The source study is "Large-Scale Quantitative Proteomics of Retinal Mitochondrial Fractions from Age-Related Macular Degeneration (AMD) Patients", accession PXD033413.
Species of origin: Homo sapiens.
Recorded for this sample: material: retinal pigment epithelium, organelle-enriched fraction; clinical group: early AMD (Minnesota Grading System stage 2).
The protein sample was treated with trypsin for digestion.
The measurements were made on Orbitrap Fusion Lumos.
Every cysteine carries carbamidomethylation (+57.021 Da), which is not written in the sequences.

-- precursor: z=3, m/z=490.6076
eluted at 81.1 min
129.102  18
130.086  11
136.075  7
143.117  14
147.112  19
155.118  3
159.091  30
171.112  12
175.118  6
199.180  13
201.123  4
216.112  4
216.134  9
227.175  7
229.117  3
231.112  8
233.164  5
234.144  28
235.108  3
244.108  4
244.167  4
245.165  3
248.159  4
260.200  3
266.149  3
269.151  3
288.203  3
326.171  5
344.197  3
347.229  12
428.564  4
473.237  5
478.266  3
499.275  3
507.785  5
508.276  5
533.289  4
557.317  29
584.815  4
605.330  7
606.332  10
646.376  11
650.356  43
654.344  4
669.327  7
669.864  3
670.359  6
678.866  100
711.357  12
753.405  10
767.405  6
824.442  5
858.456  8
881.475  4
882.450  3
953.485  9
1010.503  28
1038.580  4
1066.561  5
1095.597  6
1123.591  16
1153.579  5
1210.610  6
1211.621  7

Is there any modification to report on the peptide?
None to report.

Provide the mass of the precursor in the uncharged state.
1468.801 Da, obtained as 3 × (m/z − 1.00728).

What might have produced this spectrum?
* LGWVRPDLGELSK, 0.99

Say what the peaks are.
678.866 y12^2+ | 650.356 y11^2+ | 159.091 immonium W | 557.317 y10^2+ | 234.144 y2 | 147.112 y1 | 129.102 y1-H2O | 1123.591 b10 | 143.117 a2 | 347.229 y3 | 171.112 b2 | 646.376 y6 | 130.086 y1-NH3 | 216.134 y2-H2O | 858.456 y8 | 670.359 y12-NH3^2+ | 1095.597 a10 | 824.442 b7 | 507.785 y9^2+ | 326.171 internal-PDL | 244.108 internal-GW | 533.289 y5 | 201.123 internal-LS | 216.112 internal-GW-CO | 499.275 y9-NH3^2+ | 229.117 internal-DL | 669.864 y12-H2O^2+